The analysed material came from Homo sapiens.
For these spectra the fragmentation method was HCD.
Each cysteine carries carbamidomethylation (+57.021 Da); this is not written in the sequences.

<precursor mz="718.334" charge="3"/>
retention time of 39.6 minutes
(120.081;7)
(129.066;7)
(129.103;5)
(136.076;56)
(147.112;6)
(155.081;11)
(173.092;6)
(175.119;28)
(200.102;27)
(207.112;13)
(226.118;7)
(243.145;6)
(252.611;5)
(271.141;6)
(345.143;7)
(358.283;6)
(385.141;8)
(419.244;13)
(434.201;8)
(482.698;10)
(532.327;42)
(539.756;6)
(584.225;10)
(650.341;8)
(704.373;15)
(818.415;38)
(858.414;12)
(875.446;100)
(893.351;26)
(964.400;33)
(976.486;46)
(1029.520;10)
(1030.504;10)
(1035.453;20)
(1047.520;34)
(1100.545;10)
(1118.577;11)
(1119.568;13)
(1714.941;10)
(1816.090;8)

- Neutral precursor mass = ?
  The expression (m/z − 1.00728) × 3 evaluates to 2151.980 Da.

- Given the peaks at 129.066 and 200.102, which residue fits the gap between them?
  Between the peaks lies a gap of 71.036, matching alanine (A), for which the residue mass is 71.037.

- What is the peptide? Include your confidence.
  AGAYADDTAGAAAATGNGDILMR - very strong

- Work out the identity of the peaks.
  y8 875.446; Imm-Y 136.076; y9 976.486; y4 532.327; y7 818.415; y10 1047.520; b11 964.400; y1 175.119; b3 200.102; b10 893.351; y6 704.373; y3 419.244; y8-NH3 858.414; y11 1118.577; internal TA-H2O 155.081; y10-NH3 1030.504; y10-H2O 1029.520; y11-H2O 1100.545; b5 434.201; b2 129.066; internal TA 173.092; internal AGAA 271.141

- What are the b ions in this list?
  b2, b3, b5, b10 and b11.

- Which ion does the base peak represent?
  Ion: y8. m/z: 875.446. Corresponds to the last 8 residues (GNGDILMR), charge 1+.

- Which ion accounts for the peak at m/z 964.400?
  m/z 964.400: b11, the first 11 residues (AGAYADDTAGA), charge 1+.